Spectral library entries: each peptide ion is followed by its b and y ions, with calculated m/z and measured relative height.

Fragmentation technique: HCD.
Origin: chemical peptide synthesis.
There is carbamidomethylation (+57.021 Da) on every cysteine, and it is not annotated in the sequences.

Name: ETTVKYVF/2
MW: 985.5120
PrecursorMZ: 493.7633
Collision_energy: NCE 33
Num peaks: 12
166.086 100 y1
231.098 5 b2
265.155 7 y2
332.145 3 b3
428.218 2 y3
431.214 3 b4
556.313 23 y4
559.309 2 b5
655.381 7 y5
722.372 12 b6
756.429 6 y6
821.440 5 b7

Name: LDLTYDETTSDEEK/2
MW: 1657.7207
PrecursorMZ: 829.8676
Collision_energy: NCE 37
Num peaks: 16
147.113 16 y1
229.118 100 b2
276.155 26 y2
342.202 16 b3
405.198 19 y3
443.250 11 b4
520.225 30 y4
607.257 47 y5
708.305 43 y6
773.326 2 y13^2
809.352 38 y7
938.395 29 y8
1053.422 48 y9
1216.485 35 y10
1317.533 23 y11
1430.617 2 y12

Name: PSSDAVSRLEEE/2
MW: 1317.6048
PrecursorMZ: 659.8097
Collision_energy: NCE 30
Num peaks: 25
148.060 25 y1
185.092 91 b2
272.124 16 b3
277.103 16 y2
387.151 60 b4
400.698 9 b8^2
406.146 4 y3
457.241 5 b9^2
458.188 37 b5
519.230 4 y4
521.762 35 b10^2
557.257 18 b6
586.283 51 b11^2
644.289 4 b7
675.331 14 y5
762.363 77 y6
800.390 11 b8
861.431 54 y7
913.474 9 b9
932.468 56 y8
1042.516 21 b10
1047.495 30 y9
1134.527 96 y10
1171.559 7 b11
1221.559 100 y11

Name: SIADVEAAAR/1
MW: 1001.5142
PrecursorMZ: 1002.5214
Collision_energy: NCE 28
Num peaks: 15
175.119 25 y1
201.123 2 b2
246.156 3 y2
317.193 5 y3
387.187 8 b4
388.230 37 y4
486.256 3 b5
517.273 4 y5
615.298 5 b6
616.341 100 y6
686.336 7 b7
731.368 5 y7
757.373 5 b8
802.405 2 y8
828.410 2 b9

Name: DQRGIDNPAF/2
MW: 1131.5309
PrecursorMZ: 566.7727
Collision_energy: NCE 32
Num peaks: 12
166.086 12 y1
237.123 2 y2
244.093 1 b2
334.176 13 y3
343.167 2 b6^2
400.194 18 b3
448.715 15 b8^2
484.233 3 b9^2
570.299 6 b5
685.326 15 b6
799.369 100 b7
967.459 6 b9